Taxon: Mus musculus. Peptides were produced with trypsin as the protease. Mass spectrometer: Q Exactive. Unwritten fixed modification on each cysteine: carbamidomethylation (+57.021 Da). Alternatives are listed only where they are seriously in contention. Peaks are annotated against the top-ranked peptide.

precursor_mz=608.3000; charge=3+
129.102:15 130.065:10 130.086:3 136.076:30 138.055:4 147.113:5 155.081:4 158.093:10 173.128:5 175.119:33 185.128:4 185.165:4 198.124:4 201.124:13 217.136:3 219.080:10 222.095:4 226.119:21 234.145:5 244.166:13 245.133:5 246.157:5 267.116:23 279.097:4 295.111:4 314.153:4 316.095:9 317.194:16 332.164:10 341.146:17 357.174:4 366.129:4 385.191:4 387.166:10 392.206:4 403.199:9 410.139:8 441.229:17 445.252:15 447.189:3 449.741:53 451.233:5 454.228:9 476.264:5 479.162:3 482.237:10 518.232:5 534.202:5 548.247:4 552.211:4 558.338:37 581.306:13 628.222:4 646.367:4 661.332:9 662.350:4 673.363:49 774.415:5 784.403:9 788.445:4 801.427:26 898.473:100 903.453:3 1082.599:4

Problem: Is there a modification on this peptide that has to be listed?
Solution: None.

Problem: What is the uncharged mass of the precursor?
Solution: First m/z − 1.00728, then × 3: 1821.878 Da.

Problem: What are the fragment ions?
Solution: 136.076 = Y immonium; 158.093 = y1-NH3; 175.119 = y1; 185.128 = int(LA); 198.124 = int(PQ-CO); 217.136 = int(ML-CO); 219.080 = int(SM); 226.119 = int(PQ); 245.133 = int(ML); 246.157 = y2; 267.116 = a2; 279.097 = int(YD); 295.111 = b2; 314.153 = int(SML-H2O); 317.194 = y3; 332.164 = int(SML); 341.146 = int(PQD); 366.129 = int(YDS); 392.206 = y7-H2O^2; 403.199 = int(SMLA); 410.139 = b3; 441.229 = y8-NH3^2; 445.252 = y4; 447.189 = int(DSML); 449.741 = y8^2; 454.228 = int(LPQD); 479.162 = b4-H2O; 558.338 = y5; 673.363 = y6; 784.403 = y7-NH3; 801.427 = y7; 898.473 = y8; 1082.599 = y10

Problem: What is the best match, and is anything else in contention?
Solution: MYDSMLALPQDLQAAR (0.99)

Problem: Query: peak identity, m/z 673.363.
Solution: The peak at m/z 673.363 comes from y6, that is, the last 6 residues (DLQAAR), charge 1+.

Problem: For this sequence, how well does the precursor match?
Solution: The deviation from the calculated m/z of 608.2991 is +1.6 ppm.

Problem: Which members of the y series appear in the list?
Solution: y1, y2, y3, y4, y5, y6, y7, y8 and y10.

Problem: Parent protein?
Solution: Claudin-4 (Cldn4, O35054), residues 66 to 81.